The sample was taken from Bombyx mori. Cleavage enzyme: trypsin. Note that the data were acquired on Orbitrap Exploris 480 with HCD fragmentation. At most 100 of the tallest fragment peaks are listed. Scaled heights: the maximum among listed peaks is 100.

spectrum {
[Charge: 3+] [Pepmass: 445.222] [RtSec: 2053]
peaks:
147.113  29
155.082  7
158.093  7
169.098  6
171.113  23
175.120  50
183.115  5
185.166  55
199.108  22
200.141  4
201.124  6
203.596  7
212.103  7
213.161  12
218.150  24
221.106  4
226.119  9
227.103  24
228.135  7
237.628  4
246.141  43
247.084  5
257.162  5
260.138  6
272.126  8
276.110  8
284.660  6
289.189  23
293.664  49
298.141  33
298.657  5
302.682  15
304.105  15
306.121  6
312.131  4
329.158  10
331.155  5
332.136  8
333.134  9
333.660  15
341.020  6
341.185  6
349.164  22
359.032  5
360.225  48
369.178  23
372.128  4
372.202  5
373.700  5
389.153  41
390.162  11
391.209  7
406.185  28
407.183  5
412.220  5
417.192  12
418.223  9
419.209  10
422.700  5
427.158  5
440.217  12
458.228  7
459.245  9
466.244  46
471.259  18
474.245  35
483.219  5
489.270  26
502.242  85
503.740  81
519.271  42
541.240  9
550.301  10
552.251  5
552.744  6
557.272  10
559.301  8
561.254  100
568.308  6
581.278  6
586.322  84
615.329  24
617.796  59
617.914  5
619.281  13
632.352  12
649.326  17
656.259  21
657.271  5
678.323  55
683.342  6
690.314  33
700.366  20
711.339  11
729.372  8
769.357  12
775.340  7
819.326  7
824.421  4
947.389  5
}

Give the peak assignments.
175.120 y1 +R, 466.244 y3 +YQ, 678.323 y5 +PD, 503.740 y8^2+ +GRD, 561.254 y9^2+ +D, 617.796 y10^2+ +L, 213.161 b2 +VL, 158.093 y1-NH3, 331.155 y5-NH3^2+, 775.340 y6-H2O, 552.251 y9-H2O^2+, 552.744 y9-NH3^2+, 185.166 a2, 329.158 int DGR

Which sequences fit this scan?
VLDGRDPDYQR
Chance of being right: 99%

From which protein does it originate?
Uncharacterized protein (101739385, A0A8R2DKW3), residues 143 to 153.

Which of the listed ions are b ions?
b2.